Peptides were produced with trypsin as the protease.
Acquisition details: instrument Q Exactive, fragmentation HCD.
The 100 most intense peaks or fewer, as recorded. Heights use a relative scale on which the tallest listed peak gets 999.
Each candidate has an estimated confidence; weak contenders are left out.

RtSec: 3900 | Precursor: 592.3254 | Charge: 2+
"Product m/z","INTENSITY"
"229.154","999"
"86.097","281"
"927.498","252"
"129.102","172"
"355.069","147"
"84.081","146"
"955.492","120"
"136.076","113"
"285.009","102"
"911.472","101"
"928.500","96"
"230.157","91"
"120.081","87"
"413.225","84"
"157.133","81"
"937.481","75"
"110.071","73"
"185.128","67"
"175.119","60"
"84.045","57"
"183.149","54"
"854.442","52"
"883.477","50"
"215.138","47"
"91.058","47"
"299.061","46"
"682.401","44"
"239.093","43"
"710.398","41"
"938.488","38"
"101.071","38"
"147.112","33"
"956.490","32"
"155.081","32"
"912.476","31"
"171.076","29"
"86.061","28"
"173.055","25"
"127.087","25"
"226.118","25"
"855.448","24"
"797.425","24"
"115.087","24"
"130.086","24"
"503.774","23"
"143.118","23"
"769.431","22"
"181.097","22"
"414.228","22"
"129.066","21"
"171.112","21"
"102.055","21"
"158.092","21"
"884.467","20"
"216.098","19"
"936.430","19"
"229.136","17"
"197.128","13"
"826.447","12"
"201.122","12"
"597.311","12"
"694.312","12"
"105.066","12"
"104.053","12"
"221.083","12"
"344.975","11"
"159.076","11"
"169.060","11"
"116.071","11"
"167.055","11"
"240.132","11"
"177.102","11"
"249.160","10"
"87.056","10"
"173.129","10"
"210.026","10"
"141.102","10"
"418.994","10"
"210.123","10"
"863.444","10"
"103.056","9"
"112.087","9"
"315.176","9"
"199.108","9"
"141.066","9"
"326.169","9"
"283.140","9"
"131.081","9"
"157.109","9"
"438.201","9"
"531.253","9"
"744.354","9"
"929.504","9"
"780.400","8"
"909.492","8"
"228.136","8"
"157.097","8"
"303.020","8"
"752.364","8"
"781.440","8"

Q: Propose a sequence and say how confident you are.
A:
- AGQRPSLSGTPL [confident, 99%]

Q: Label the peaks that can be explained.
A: 229.154 is y2+; 86.097 is imm L/I; 927.498 is a10+; 955.492 is b10+; 928.500 is a10+ 13C; 230.157 is y2+ 13C; 413.225 is b4+; 937.481 is b10-H2O+; 84.045 is imm Q-NH3; 854.442 is b9+; 682.401 is a7+; 710.398 is b7+; 938.488 is b10-H2O+ 13C; 101.071 is a2+; 956.490 is b10+ 13C; 855.448 is b9+ 13C; 797.425 is b8+; 769.431 is a8+; 181.097 is int(TP-H2O); 414.228 is b4+ 13C; 129.066 is b2+; 171.112 is int(TP-CO); 826.447 is a9+; 201.122 is int(SL); 597.311 is b6+; 159.076 is int(GT); 173.129 is int(SL-CO); 112.087 is imm R-NH3; 199.108 is int(TP); 141.066 is int(GT-H2O); 131.081 is int(GT-CO); 929.504 is a10+ 13C2; 780.400 is b8-NH3+